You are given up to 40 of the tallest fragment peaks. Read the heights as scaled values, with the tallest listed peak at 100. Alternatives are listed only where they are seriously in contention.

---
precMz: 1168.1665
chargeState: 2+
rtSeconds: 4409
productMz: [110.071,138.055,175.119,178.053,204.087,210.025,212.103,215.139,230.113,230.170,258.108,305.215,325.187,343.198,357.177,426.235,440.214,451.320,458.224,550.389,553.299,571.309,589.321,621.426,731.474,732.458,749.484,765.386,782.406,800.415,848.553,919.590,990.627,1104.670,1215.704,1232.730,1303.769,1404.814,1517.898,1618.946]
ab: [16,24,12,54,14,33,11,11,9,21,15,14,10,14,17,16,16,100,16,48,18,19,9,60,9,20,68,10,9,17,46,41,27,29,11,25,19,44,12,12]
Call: TSSVTLQTITAQNAAVQAVK(tmtpro) (confidence 0.99)
Modifications: a TMTpro tag on K20
Molecular formula: C94[13C]7H176N26[15N]2O34
Calculated mass: 2334.3079 Da
Precursor error: +4.5 ppm
Intensity explained: 75%
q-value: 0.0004
Protein match: MICOS complex subunit Mic60 (Immt, Q8CAQ8)
Measured neutral mass: 2334.318 Da
Residues the ladder does not order: T1-L6
Assigned peaks:
451.320,y1
749.484,y4
621.426,y3
550.389,y2
848.553,y5
1404.814,y11
919.590,y6
1104.670,y8
990.627,y7
1232.730,y9
732.458,y4-17
1303.769,y10
571.309,b6-18
800.415,b8-18
357.177,b4-18
458.224,b5-18
258.108,b3-18
343.198,TLQ internal
305.215,tag ion
1618.946,y13
1517.898,y12
1215.704,y9-17
212.103,QT-18 internal
215.139,TL internal
325.187,TLQ-18 internal
589.321,b6
230.113,QT internal
731.474,y4-18

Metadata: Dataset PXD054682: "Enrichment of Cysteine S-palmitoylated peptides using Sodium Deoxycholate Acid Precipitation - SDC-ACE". Organisms in this study: Acyrthosiphon pisum and Mus musculus. Sample conditions: material: tissue membrane protein fraction (pooled TMT mix of six tissues); tmt channels: kidney, heart, brain, liver, brown adipose tissue, white adipose tissue (2 replicates each), tissue mixture; extract: SDC-ACE enriched de-palmitoylated peptides; method: TMTpro labelling, high pH RP fractionation, Orbitrap Exploris 480, HCD; fraction: high pH fraction 05. Protease: trypsin. Ions fragmented via HCD.